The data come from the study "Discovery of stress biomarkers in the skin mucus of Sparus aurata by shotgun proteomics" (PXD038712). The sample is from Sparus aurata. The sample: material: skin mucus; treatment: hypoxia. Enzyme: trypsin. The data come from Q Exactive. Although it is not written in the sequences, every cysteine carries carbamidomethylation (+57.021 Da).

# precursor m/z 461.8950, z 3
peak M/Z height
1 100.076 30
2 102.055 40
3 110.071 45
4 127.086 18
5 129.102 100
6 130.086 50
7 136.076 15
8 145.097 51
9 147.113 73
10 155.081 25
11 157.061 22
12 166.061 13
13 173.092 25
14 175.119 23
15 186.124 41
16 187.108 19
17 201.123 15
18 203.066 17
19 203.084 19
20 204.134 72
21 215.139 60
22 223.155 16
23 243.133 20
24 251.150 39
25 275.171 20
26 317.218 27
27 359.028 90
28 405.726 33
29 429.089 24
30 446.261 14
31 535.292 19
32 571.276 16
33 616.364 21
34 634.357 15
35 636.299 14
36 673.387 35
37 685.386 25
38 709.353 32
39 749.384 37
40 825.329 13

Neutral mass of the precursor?
It is 1382.663 Da, since (m/z − 1.00728) × 3 gives that value.

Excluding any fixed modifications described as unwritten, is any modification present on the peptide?
The answer is no.

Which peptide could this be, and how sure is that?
{"LENCNHAVELGK": "very high"}

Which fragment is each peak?
102.06 → imm(E)
110.07 → imm(H)
129.10 → y1-H2O
130.09 → y1-NH3
147.11 → y1
186.12 → y2-H2O
187.11 → y2-NH3
204.13 → y2
215.14 → a2
243.13 → b2
317.22 → y3
446.26 → y4
571.28 → y10++
616.36 → y6

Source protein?
Plastin-3 (PLS3, A0A671X3I5), residues 459 to 470.

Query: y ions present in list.
y1, y2, y3, y4, y6 and y10.